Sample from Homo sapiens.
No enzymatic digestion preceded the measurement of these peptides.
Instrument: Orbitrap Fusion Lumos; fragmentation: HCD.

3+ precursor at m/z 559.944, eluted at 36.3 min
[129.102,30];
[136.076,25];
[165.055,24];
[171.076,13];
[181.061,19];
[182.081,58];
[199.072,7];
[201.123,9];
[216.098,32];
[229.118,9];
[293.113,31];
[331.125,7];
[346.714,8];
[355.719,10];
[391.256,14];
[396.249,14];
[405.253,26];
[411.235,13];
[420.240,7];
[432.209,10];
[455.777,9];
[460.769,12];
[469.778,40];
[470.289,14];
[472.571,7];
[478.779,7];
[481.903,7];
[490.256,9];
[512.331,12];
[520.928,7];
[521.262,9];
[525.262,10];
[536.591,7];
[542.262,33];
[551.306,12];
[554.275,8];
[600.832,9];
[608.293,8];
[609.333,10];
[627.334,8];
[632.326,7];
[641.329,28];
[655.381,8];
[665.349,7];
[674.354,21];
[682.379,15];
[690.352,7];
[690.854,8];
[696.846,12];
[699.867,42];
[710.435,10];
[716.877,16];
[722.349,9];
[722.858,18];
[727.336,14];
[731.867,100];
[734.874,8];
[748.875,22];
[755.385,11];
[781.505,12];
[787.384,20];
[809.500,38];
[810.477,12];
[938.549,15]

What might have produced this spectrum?
#1 SQDM(+15.99)FDKKTKASLY	secure, 99%

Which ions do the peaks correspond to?
136.08 (immonium Y), 182.08 (y1), 199.07 (b2-NH3), 216.10 (b2), 331.13 (b3), 600.83 (y10 2+), 665.35 (y6-NH3), 674.35 (y11 2+), 682.38 (y6), 699.87 (y12-CH4SO 2+), 722.86 (y12-H2O 2+), 731.87 (y12 2+), 748.88 (b13 2+), 787.38 (y13-NH3 2+), 810.48 (y7)

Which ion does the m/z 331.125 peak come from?
Identity of m/z 331.125: b3 - the first 3 residues (SQD), charge 1+.

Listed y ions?
y1, y6, y7, y10, y11 and y12.

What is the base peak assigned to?
You are looking at y12 2+ at m/z 731.867, which corresponds to the last 12 residues (DMFDKKTKASLY), charge 2+.